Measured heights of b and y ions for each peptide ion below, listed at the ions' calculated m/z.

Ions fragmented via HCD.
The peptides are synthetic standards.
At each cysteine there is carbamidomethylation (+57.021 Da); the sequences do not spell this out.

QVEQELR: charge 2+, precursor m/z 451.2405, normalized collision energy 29
175.12 260 y1
228.13 80 b2
273.16 30 y4^2+
288.20 340 y2
337.68 20 y5^2+
357.18 50 b3
417.25 370 y3
545.30 450 y4
674.35 999 y5
773.42 120 y6

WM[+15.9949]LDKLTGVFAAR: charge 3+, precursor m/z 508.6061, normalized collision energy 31
175.12 320 y1
232.63 160 y4^2+
246.16 120 y2
317.19 340 y3
334.12 180 b2
464.26 999 y4
481.79 140 y9^2+
539.31 120 y10^2+
563.33 200 y5
595.85 260 y11^2+
620.35 699 y6
669.37 719 y12^2+
721.40 739 y7
803.41 100 b6
834.48 320 y8
962.58 60 y9
1077.61 60 y10

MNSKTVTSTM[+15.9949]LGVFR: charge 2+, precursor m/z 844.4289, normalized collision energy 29
175.12 133 y1
246.09 400 b2
322.19 67 y2
333.12 333 b3
461.22 266 b4
478.28 133 y4
562.27 466 b5
591.36 67 y5
661.33 266 b6
678.37 266 y12^2+
721.89 266 y13^2+
762.38 67 b7
778.91 266 y14^2+
839.44 67 y7
926.48 466 y8
1027.52 999 y9
1126.59 733 y10
1227.64 866 y11

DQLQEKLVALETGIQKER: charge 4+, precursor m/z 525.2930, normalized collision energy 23
244.09 259 b2
357.18 49 b3
358.54 37 y9^3+
371.69 37 b6^2+
382.22 62 y10^3+
415.24 86 y11^3+
416.24 74 y7^2+
428.23 111 b7^2+
452.93 12 y12^3+
477.77 123 b8^2+
480.76 185 y8^2+
485.24 25 b4
495.63 25 y13^3+
513.28 74 b9^2+
537.30 308 y9^2+
538.65 49 y14^3+
569.83 25 b10^2+
572.82 962 y10^2+
581.33 197 y15^3+
614.28 37 b5
619.03 999 y16^3+
622.35 247 y11^2+
678.90 37 y12^2+
742.37 62 b6
855.46 136 b7
954.53 25 b8
1025.56 25 b9

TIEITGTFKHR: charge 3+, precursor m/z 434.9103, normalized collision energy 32
175.12 450 y1
215.14 999 b2
294.17 40 y4^2+
312.18 240 y2
373.21 40 y6^2+
423.73 440 y7^2+
440.27 160 y3
480.27 120 y8^2+
544.80 180 y9^2+
587.34 200 y4
688.39 120 y5
745.41 500 y6
846.46 789 y7

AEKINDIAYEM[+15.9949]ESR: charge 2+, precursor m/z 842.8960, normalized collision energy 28
175.12 60 y1
201.09 70 b2
262.15 160 y2
329.18 260 b3
391.19 40 y3
442.27 639 b4
538.23 120 y4
556.31 180 b5
667.27 220 y5
671.34 350 b6
742.86 819 y12^2+
784.42 240 b7
807.38 90 y13^2+
830.33 370 y6
855.46 140 b8
901.37 899 y7
1014.46 470 y8
1018.52 70 b9
1129.48 270 y9
1147.56 40 b10
1243.53 999 y10
1356.61 529 y11
1423.64 40 b12
1484.70 30 y12
1510.67 10 b13

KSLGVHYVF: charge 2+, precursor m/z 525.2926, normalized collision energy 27
166.09 310 y1
216.13 30 b2
265.15 240 y2
311.69 240 b6^2+
329.22 20 b3
393.22 999 b7^2+
428.22 40 y3
442.75 909 b8^2+
485.31 90 b5
565.28 140 y4
622.37 490 b6
664.35 10 y5
721.37 70 y6
785.43 430 b7
834.45 110 y7
884.50 120 b8
921.48 280 y8